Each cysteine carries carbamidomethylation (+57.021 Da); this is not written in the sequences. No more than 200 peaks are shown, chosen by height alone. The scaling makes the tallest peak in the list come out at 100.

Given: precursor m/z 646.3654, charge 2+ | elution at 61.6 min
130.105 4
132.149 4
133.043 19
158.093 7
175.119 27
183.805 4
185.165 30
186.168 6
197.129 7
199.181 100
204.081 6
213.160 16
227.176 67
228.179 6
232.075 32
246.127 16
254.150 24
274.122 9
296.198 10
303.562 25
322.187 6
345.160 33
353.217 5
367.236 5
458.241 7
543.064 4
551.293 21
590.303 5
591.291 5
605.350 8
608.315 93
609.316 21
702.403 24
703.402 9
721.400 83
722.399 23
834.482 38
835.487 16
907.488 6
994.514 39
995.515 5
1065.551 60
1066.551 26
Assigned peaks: [(133.043, "imm C(cam)"), (158.093, "y1-NH3"), (175.119, "y1"), (199.181, "a2"), (204.081, "internal-AC-CO"), (227.176, "b2"), (228.179, "b2 13C"), (232.075, "internal-AC"), (246.127, "internal-CL-CO"), (274.122, "internal-CL"), (322.187, "y2"), (345.160, "internal-LAC"), (458.241, "b4"), (551.293, "y4"), (590.303, "y5-H2O"), (591.291, "y5-NH3"), (608.315, "y5"), (609.316, "y5 13C"), (721.400, "y6"), (722.399, "y6 13C"), (834.482, "y7"), (835.487, "y7 13C"), (994.514, "y8"), (995.515, "y8 13C"), (1065.551, "y9"), (1066.551, "y9 13C")]
Best hit: LLACLIGTQFR (almost certain)
Mods: only the fixed ones; Formula: C58H98N16O15S; Calculated monoisotopic mass: 1290.7118 Da; Share of listed intensity explained: 80%; Bond coverage: 8 of 10; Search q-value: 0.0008; Source protein: Myeloperoxidase (MPO, F7BZ88); Protein positions: 634-644; Organism: Equus caballus; Measured neutral mass: 1290.716 Da

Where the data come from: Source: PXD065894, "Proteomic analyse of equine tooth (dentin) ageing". Sampled organism(s): Equus caballus. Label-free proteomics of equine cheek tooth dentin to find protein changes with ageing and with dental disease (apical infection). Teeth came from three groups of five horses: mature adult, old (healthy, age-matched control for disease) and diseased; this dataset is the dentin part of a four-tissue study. Conditions of this sample: material: dentin. Protein cleavage by trypsin. What were the spectra measured on? Q Exactive HF.